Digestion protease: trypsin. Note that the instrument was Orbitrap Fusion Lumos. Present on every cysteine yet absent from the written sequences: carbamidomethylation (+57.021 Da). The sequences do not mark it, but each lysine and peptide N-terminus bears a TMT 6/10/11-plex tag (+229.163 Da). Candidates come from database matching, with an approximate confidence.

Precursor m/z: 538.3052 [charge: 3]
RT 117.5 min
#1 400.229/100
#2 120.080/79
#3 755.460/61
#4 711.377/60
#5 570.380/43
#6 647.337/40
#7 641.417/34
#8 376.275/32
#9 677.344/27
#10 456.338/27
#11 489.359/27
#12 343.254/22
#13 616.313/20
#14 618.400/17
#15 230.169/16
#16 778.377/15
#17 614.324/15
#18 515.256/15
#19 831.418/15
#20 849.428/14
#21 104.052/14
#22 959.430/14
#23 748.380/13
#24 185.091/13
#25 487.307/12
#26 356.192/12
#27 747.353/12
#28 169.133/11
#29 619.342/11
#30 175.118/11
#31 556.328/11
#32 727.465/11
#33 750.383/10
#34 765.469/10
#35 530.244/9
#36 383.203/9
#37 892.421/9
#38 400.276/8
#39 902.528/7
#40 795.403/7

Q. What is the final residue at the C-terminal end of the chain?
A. It is arginine (R).

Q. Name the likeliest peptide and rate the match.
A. LINANFPVDPQR (prob. 0.99)

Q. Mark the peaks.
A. immonium F (120.08) | y1 (175.12) | cleaved tag (230.17) | b1 (343.25) | y6^2 (356.19) | y3-NH3 (383.20) | y3 (400.23) | b2 (456.34) | y4 (515.26) | b3 (570.38) | y5 (614.32) | b4 (641.42) | y6 (711.38) | a5 (727.47) | b5 (755.46) | b6 (902.53)

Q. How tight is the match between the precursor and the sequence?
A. Expected m/z 538.3051; deviation +0.1 ppm.

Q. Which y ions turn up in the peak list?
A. y1, y3, y4, y5 and y6.